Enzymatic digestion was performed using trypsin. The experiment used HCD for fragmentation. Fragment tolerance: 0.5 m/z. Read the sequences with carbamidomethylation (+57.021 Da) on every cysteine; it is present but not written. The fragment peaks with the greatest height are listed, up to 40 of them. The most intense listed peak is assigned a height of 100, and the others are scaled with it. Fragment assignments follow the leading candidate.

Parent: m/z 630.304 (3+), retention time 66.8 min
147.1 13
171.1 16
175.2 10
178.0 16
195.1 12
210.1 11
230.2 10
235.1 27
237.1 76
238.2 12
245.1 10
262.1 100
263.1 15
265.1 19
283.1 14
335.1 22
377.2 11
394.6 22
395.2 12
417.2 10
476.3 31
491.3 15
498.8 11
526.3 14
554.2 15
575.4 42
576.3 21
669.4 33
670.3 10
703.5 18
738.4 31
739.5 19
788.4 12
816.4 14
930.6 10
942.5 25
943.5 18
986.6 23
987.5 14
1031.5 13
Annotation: 175.2 is y1 +R; 262.1 is y2 +S; 377.2 is y3 +D; 476.3 is y4 +V; 575.4 is y5 +V; 738.4 is y6 +Y; 942.5 is y8 +GF; 417.2 is b4-18; 554.2 is b5-18; 669.4 is b6-18; 816.4 is b7-18; 670.3 is b6-18 M+1; 739.5 is y6 M+1; 943.5 is y8 M+1
Sequence: EPAHHDFLGFYVVDSR
Probability: 99%
Elemental formula: C87H121N23O25
Backbone bonds with an ion: 7 of 15
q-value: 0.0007
Measured neutral mass: 1887.890 Da
Order not shown by the fragments: E1-L8, G9-F10